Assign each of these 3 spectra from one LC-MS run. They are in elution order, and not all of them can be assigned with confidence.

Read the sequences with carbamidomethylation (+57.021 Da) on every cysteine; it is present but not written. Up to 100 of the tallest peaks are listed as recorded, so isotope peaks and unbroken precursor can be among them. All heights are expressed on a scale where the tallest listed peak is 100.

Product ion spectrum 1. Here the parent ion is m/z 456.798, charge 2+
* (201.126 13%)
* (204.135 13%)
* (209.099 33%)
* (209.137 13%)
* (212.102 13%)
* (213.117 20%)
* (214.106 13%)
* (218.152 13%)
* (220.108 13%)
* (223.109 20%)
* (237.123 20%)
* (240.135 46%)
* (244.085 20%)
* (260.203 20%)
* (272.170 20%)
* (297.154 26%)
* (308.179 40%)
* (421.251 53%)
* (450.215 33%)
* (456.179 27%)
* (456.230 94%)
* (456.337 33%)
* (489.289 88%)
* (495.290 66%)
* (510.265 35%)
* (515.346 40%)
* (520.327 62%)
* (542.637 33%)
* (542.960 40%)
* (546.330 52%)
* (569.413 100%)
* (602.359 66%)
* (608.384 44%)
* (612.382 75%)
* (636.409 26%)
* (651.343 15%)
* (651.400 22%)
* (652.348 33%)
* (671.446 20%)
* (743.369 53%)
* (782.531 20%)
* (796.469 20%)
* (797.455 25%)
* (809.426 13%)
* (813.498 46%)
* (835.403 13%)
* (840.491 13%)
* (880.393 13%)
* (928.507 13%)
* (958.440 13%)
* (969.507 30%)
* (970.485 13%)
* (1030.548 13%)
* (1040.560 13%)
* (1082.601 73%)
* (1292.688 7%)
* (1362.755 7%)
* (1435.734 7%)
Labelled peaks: -
Candidate peptides: no reliable match

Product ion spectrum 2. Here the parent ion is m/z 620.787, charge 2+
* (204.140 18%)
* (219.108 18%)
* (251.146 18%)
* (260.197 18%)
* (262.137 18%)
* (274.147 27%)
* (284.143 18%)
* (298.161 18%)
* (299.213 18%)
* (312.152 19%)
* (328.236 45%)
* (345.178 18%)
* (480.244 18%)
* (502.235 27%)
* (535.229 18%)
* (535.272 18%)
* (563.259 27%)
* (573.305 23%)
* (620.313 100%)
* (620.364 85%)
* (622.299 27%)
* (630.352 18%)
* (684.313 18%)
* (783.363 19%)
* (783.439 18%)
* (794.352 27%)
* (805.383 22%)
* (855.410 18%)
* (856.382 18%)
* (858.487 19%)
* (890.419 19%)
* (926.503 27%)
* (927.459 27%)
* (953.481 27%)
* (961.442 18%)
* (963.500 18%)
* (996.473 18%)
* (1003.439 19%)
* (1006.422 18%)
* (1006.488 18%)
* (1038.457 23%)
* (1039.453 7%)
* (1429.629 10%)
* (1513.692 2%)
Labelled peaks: -
Candidate peptides: none found

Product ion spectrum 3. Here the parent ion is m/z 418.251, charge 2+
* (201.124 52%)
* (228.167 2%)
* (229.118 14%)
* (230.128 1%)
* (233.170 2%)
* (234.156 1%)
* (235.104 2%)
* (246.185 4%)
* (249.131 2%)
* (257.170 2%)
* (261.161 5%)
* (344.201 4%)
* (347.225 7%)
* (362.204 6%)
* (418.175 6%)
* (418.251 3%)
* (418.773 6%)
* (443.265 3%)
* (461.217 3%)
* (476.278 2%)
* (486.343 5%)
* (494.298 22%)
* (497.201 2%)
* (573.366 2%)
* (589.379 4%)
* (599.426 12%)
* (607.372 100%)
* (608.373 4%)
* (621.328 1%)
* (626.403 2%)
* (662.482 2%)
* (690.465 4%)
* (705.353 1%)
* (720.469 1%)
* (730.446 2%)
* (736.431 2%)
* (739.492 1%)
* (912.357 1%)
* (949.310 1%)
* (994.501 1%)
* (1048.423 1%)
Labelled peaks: 246.185 y(2)+ +VK, 347.225 y(3)+ +T, 494.298 y(4)+ +F, 607.372 y(5)+ +I, 720.469 y(6)+ +I, 229.118 b(2)+ +DI, 476.278 y(4)-H2O+, 589.379 y(5)-H2O+, 201.124 a(2)+, 418.251 prec++, 261.161 int. IF, 362.204 int. IFT, 608.373 y(5)+ iso1
Candidate peptides:
1. DIIFTVK, 0.90

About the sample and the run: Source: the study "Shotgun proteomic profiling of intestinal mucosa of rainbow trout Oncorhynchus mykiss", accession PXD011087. organism=Oncorhynchus mykiss. Recorded for this sample: material: posterior intestinal mucosa; treatment: Yersinia ruckeri biotype 2 (A7959-11) bath exposure; time: 3 days post exposure; extract: FASP tryptic digest. enzyme=trypsin. Spectra from TripleTOF 5600.